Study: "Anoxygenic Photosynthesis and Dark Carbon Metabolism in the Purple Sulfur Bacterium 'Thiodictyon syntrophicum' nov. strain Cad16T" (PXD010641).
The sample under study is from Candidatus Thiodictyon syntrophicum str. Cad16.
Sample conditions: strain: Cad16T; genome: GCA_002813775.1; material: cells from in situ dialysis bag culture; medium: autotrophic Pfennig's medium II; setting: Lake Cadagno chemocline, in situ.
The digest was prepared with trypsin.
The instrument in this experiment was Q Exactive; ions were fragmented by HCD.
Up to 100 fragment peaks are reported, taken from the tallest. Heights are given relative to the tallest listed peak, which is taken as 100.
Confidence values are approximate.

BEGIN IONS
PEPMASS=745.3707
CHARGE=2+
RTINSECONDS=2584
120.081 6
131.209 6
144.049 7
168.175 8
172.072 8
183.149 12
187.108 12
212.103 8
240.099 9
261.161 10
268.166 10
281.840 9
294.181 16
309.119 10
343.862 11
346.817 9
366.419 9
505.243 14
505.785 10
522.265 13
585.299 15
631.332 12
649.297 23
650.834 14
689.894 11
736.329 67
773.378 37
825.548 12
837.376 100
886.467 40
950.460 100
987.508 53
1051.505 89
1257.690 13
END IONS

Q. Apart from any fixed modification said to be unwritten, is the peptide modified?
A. Yes, the peptide has oxidation on M12.

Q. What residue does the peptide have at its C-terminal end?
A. R = arginine.

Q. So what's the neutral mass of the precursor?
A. 1488.727 Da, which is the difference m/z − 1.00728 multiplied by 2.

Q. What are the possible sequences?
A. NGGPLTITSPEM[+15.9949]TR
Confidence: very strong, 99%

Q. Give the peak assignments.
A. [(649.30, "y5"), (736.33, "y6"), (837.38, "y7"), (950.46, "y8"), (1051.51, "y9"), (631.33, "y11(2+)"), (172.07, "b2"), (585.30, "y5-64"), (773.38, "y7-64"), (886.47, "y8-64"), (987.51, "y9-64"), (650.83, "y12-18(2+)"), (309.12, "b4-17"), (522.27, "b6-18"), (212.10, "GGP internal"), (268.17, "GPL internal")]